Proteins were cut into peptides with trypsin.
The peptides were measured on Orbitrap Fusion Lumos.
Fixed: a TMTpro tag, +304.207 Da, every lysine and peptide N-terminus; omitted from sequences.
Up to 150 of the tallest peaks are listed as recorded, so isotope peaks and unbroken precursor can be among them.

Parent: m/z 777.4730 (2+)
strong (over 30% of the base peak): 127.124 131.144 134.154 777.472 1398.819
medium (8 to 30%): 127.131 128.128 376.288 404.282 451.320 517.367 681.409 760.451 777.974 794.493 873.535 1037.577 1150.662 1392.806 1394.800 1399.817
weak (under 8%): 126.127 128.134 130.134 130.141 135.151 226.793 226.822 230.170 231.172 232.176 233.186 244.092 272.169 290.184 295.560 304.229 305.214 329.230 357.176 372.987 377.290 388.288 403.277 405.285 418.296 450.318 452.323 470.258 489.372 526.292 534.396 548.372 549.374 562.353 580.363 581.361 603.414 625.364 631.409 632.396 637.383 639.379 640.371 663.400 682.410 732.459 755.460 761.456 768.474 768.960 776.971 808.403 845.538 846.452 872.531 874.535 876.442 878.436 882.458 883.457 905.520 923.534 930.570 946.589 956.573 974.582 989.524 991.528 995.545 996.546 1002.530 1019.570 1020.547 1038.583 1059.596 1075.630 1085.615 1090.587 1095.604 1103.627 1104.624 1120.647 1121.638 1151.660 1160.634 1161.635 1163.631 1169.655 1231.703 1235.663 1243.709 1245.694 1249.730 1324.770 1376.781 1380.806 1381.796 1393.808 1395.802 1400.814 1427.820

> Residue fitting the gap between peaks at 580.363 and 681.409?
The observed gap, 101.046, agrees with the residue mass of threonine (T), 101.048.

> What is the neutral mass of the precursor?
From (m/z − 1.00728) × 2 we get 1552.931 Da.

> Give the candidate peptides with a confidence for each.
- VINELTEK, probability 99%

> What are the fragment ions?
126.127: reporter
127.124: reporter
127.131: reporter
128.128: reporter
128.134: reporter
130.134: reporter
130.141: reporter
131.144: reporter
134.154: reporter
135.151: reporter
244.092: internal-NE
305.214: whole tag
357.176: internal-INE
376.288: a1
377.290: a1 isotope
404.282: b1
405.285: b1 isotope
451.320: y1
452.323: y1 isotope
470.258: internal-INEL
489.372: a2
517.367: b2
562.353: y2-H2O
580.363: y2
581.361: y2 isotope
603.414: a3
631.409: b3
663.400: y3-H2O
681.409: y3
682.410: y3 isotope
732.459: a4
760.451: b4
761.456: b4 isotope
768.474: parent-H2O++
768.960: parent-NH3++
777.472: parent++
777.974: parent++ isotope
794.493: y4
845.538: a5
873.535: b5
874.535: b5 isotope
905.520: y5-H2O
923.534: y5
946.589: a6
956.573: b6-H2O
974.582: b6
1019.570: y6-H2O
1020.547: y6-NH3
1037.577: y6
1038.583: y6 isotope
1075.630: a7
1085.615: b7-H2O
1103.627: b7
1104.624: b7 isotope
1150.662: y7
1151.660: y7 isotope

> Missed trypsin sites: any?
Count: 0.

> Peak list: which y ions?
y1, y2, y3, y4, y5, y6 and y7.

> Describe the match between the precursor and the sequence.
The error is -0.5 ppm, given a calculated m/z of 777.4734.

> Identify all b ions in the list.
b1, b2, b3, b4, b5, b6 and b7.